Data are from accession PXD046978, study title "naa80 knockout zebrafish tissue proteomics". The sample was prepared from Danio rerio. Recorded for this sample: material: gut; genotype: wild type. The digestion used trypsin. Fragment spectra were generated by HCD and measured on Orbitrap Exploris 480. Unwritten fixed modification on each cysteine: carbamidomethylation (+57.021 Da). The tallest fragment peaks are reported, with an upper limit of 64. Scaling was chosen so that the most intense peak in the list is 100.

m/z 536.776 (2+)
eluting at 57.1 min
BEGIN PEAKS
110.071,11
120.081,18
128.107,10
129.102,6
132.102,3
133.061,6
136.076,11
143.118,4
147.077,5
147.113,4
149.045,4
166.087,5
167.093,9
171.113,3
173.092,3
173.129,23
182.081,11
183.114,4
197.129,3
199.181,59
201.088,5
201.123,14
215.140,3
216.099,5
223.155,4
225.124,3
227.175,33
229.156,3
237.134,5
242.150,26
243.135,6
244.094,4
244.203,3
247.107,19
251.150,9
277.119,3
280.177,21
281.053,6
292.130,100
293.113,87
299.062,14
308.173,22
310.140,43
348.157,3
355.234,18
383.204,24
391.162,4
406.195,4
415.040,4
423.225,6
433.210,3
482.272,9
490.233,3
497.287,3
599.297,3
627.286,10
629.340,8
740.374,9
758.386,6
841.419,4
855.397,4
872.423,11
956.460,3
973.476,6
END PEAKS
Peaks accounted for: 110.071 (H immonium) | 120.081 (F immonium) | 133.061 (y1) | 173.129 (a2) | 183.114 (b2-18) | 201.123 (b2) | 383.204 (y3) | 482.272 (y4) | 629.340 (y5) | 740.374 (y6-18) | 758.386 (y6) | 855.397 (y7-17) | 872.423 (y7) | 956.460 (y8-17) | 973.476 (y8)
Likeliest peptide: VTNEFVHIN 99%
Mods: none; Theoretical neutral mass: 1071.5349 Da; Bond coverage: 7 of 8; Organism: Danio rerio; Neutral mass: 1071.537 Da; Order taken from the database: H7-I8